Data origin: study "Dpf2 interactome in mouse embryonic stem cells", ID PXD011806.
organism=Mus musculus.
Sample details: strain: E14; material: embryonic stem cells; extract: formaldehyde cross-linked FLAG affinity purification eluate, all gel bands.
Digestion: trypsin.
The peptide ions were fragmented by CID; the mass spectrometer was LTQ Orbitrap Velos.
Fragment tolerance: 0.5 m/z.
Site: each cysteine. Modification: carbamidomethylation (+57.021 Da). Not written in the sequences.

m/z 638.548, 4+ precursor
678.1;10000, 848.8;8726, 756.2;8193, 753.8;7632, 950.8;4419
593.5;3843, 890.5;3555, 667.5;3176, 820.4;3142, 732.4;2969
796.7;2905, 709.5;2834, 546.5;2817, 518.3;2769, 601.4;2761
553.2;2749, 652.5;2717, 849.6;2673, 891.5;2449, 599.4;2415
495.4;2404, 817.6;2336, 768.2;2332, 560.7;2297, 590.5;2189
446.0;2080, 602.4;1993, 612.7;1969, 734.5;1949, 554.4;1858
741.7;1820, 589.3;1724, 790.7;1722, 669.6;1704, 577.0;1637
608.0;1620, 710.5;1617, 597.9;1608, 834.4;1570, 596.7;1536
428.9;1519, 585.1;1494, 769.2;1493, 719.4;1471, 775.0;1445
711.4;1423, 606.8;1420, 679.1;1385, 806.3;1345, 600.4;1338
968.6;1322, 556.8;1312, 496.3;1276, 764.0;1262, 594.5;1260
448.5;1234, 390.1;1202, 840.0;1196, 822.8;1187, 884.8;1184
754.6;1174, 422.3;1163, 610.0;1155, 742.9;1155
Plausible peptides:
1. HQGVMVGM(ox)GQK(fo)DSYVGDEAQSKR 0.70
2. HQGVMVGM(ox)GQKDS(fo)YVGDEAQSKR 0.10
The site of the modification is ambiguous.
Neutral mass: 2550.163 Da
Identified fragments under the best match: y12(2+) = 678.1 | y15(2+) = 848.8 | y13(2+) = 756.2 | y17(2+) = 950.8 | y8 = 890.5 | y14(2+) = 820.4 | b7 = 709.5 | y4 = 518.3 | b5 = 553.2 | b6 = 652.5 | y8 13C = 891.5 | b11(2+) = 599.4 | y5 = 589.3 | b7 13C = 710.5 | b8(2+) = 428.9 | b4 = 422.3